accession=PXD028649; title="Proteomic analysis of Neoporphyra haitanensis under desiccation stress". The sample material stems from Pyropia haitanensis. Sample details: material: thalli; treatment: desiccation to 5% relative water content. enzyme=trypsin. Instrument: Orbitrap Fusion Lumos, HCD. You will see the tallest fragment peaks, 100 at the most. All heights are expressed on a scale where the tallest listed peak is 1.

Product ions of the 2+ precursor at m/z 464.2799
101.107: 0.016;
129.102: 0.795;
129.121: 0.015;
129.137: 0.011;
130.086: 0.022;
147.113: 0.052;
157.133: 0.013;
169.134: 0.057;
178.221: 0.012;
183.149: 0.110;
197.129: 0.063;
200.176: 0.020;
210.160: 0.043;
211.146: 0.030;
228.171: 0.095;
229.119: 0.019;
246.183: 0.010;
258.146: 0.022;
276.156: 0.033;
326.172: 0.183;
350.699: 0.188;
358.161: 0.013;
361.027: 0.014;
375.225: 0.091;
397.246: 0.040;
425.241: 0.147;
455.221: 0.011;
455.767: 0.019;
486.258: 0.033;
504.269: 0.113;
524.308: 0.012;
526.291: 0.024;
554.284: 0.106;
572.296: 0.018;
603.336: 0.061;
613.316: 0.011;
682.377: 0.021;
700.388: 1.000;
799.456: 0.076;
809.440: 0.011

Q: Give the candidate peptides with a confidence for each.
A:
  KVPVEVEK (prob. 0.99)

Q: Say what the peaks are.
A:
| m/z | ion |
|---|---|
| 101.107 | a1 |
| 129.102 | y1-H2O |
| 130.086 | y1-NH3 |
| 147.113 | y1 |
| 169.134 | int. VP-CO |
| 197.129 | int. VP |
| 200.176 | a2 |
| 210.160 | b2-H2O |
| 211.146 | b2-NH3 |
| 228.171 | b2 |
| 229.119 | int. VE |
| 258.146 | y2-H2O |
| 276.156 | y2 |
| 326.172 | int. PVE |
| 350.699 | y6(2+) |
| 358.161 | int. EVE |
| 375.225 | y3 |
| 425.241 | int. VPVE |
| 455.767 | precursor-NH3(2+) |
| 486.258 | y4-H2O |
| 504.269 | y4 |
| 554.284 | int. PVEVE |
| 603.336 | y5 |
| 682.377 | y6-H2O |
| 700.388 | y6 |
| 799.456 | y7 |

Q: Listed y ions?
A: y1, y2, y3, y4, y5, y6 and y7.